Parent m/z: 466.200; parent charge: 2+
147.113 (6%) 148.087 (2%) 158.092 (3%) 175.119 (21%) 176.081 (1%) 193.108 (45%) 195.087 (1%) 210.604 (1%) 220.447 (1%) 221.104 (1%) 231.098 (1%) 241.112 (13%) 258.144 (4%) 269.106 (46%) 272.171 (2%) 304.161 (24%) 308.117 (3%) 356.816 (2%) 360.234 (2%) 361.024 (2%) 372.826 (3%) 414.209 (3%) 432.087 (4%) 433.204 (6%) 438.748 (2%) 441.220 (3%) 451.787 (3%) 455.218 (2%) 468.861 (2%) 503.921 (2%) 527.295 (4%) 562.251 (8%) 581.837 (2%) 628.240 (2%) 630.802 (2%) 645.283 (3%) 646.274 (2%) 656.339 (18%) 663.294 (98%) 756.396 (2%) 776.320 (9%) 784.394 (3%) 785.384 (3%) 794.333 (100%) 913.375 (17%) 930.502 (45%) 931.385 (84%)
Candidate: HMTEEER
Match confidence: 0.99
Monoisotopic mass: 930.3865 Da; Intensity explained: 55%; Bond coverage: 6 of 6; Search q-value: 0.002; Taxon: Homo sapiens; Measured neutral mass: 930.385 Da; Termini: one end was not made by the enzyme
Fragment ions: y1-NH3 at 158.09, y1 at 175.12, internal-TE at 231.10, a2 at 241.11, b2 at 269.11, y2 at 304.16, y3 at 433.20, y4 at 562.25, b5 at 628.24, y5-H2O at 645.28, y5-NH3 at 646.27, y5 at 663.29, y6-H2O at 776.32, y6 at 794.33

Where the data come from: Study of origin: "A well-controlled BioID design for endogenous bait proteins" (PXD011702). Sampled organism(s): Homo sapiens. The protease here was trypsin. The instrument in this experiment was Q Exactive. Processing: isotope clusters collapsed and converted to charge 1; other peaks left as measured.